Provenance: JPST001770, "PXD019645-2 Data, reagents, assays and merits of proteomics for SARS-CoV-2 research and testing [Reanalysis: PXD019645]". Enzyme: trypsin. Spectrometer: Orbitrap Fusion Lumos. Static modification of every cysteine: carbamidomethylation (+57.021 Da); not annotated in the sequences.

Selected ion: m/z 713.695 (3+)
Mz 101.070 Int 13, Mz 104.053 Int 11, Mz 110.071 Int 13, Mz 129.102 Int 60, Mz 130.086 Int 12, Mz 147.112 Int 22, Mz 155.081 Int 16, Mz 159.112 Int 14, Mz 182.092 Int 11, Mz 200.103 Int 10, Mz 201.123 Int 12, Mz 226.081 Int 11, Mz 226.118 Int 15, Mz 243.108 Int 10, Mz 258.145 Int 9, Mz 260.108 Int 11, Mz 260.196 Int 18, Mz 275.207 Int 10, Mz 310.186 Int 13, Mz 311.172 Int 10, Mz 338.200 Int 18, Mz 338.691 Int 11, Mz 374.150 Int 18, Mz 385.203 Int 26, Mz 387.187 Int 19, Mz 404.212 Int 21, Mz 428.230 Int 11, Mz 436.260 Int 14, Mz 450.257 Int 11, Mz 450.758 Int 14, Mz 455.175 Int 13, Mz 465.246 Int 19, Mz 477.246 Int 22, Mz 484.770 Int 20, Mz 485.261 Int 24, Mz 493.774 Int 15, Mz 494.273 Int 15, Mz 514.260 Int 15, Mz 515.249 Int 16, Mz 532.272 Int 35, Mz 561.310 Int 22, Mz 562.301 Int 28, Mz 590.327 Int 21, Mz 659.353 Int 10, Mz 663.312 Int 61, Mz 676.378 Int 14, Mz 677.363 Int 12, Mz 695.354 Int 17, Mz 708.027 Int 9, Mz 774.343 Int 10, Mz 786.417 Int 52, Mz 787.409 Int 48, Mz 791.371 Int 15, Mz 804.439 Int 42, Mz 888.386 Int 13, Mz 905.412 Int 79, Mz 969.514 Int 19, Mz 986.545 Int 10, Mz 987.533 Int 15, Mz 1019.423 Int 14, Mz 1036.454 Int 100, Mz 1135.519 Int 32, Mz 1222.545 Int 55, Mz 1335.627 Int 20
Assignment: QAKPGPPQLSVMNQMQQEK [99%]
Mods: none | Molecular formula: C90H151N27O29S2 | Intensity explained: 82% | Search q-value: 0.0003 | Observed mass: 2138.063 Da
Labelled peaks:
Mz 101.070 Int 13 "a1", Mz 104.053 Int 11 "imm M", Mz 110.071 Int 13 "unknown", Mz 129.102 Int 60 "y1-H2O", Mz 130.086 Int 12 "y1-NH3", Mz 147.112 Int 22 "y1", Mz 155.081 Int 16 "int. PG", Mz 159.112 Int 14 "unknown", Mz 182.092 Int 11 "b2-H2O", Mz 200.103 Int 10 "b2", Mz 201.123 Int 12 "int. LS", Mz 226.081 Int 11 "unknown", Mz 226.118 Int 15 "int. PQ", Mz 243.108 Int 10 "int. NQ", Mz 258.145 Int 9 "y2-H2O", Mz 260.108 Int 11 "int. QM", Mz 260.196 Int 18 "unknown", Mz 275.207 Int 10 "unknown", Mz 310.186 Int 13 "b3-H2O", Mz 311.172 Int 10 "b3-NH3", Mz 338.200 Int 18 "unknown", Mz 338.691 Int 11 "b7++", Mz 374.150 Int 18 "int. MNQ", Mz 385.203 Int 26 "unknown", Mz 387.187 Int 19 "y3-NH3", Mz 404.212 Int 21 "y3", Mz 428.230 Int 11 "unknown", Mz 436.260 Int 14 "unknown", Mz 450.257 Int 11 "b9-H2O++", Mz 450.758 Int 14 "unknown", Mz 455.175 Int 13 "unknown", Mz 465.246 Int 19 "b5-NH3", Mz 477.246 Int 22 "int. PGPPQ", Mz 484.770 Int 20 "unknown", Mz 485.261 Int 24 "unknown", Mz 493.774 Int 15 "b10-H2O++", Mz 494.273 Int 15 "b10-NH3++", Mz 514.260 Int 15 "y4-H2O", Mz 515.249 Int 16 "y4-NH3", Mz 532.272 Int 35 "y4", Mz 561.310 Int 22 "b6-H2O", Mz 562.301 Int 28 "b6-NH3", Mz 590.327 Int 21 "int. PGPPQL", Mz 659.353 Int 10 "b7-NH3", Mz 663.312 Int 61 "y5", Mz 676.378 Int 14 "b7", Mz 677.363 Int 12 "unknown", Mz 695.354 Int 17 "unknown", Mz 708.027 Int 9 "precursor-NH3+++", Mz 774.343 Int 10 "y6-NH3", Mz 786.417 Int 52 "b8-H2O", Mz 787.409 Int 48 "b8-NH3", Mz 791.371 Int 15 "y6", Mz 804.439 Int 42 "b8", Mz 888.386 Int 13 "y7-NH3", Mz 905.412 Int 79 "y7", Mz 969.514 Int 19 "unknown", Mz 986.545 Int 10 "b10-H2O", Mz 987.533 Int 15 "b10-NH3", Mz 1019.423 Int 14 "y8-NH3", Mz 1036.454 Int 100 "y8", Mz 1135.519 Int 32 "y9", Mz 1222.545 Int 55 "y10", Mz 1335.627 Int 20 "y11"